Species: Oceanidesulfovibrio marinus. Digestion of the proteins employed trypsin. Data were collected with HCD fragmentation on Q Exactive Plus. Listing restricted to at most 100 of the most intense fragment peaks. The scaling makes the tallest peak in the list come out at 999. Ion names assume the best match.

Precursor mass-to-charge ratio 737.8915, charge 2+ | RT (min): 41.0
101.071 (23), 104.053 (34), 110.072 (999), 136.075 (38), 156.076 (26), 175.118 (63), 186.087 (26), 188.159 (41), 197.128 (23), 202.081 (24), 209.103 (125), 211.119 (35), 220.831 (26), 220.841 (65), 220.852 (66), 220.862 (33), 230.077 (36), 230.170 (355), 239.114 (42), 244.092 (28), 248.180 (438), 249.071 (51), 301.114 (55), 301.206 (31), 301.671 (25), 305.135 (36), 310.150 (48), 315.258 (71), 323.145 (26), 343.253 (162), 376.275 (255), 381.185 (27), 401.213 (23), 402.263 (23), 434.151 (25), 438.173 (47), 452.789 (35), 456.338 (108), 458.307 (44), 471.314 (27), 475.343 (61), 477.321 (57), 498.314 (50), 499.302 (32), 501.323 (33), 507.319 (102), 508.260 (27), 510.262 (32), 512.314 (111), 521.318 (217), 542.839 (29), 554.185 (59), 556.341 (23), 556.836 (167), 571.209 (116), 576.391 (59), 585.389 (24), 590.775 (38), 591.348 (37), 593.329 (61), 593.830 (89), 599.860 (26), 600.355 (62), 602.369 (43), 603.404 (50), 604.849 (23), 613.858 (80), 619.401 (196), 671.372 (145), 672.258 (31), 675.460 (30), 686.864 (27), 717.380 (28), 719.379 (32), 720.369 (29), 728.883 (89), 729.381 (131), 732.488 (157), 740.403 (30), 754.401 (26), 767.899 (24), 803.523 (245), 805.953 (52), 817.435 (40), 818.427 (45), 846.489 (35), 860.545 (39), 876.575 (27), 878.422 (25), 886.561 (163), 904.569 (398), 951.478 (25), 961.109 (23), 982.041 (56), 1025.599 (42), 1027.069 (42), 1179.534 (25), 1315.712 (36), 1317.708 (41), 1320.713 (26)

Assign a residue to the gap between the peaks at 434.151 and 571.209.
The residue mass of histidine (H) is 137.059, which matches the gap of 137.058.

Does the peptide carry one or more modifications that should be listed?
Yes, it is modified: a TMT 6/10/11-plex tag on the N-terminus.

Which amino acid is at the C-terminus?
D (aspartate).

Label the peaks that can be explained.
110.072 [Imm-H]; 136.075 [Imm-Y]; 186.087 [internal AN]; 202.081 [internal ND-CO]; 209.103 [internal HA]; 211.119 [internal TH-CO]; 230.077 [internal ND]; 230.170 [intact tag]; 239.114 [internal TH]; 249.071 [y2]; 301.114 [internal AND]; 310.150 [internal ATH]; 315.258 [a1]; 323.145 [internal HAN]; 343.253 [b1]; 381.185 [internal ATHA]; 434.151 [y4]; 438.173 [internal HAND]; 456.338 [b2]; 512.314 [b7-H2O^2]; 521.318 [b7^2]; 554.185 [y5-NH3]; 556.836 [b8^2]; 571.209 [y5]; 604.849 [b9-H2O^2]; 613.858 [b9^2]; 619.401 [b3]; 671.372 [b10^2]; 672.258 [y6]; 728.883 [prec-H2O^2]; 729.381 [prec-NH3^2]; 732.488 [b4]; 803.523 [b5]; 876.575 [a6]; 886.561 [b6-H2O]; 904.569 [b6]

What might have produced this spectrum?
(+229.16)-ILYIATHANDD (prob. 0.99)

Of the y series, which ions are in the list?
y2, y4, y5 and y6.

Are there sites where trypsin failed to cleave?
Zero missed sites.

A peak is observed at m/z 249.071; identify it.
The peak at m/z 249.071 belongs to y2, i.e. the last 2 residues (DD), charge 1+.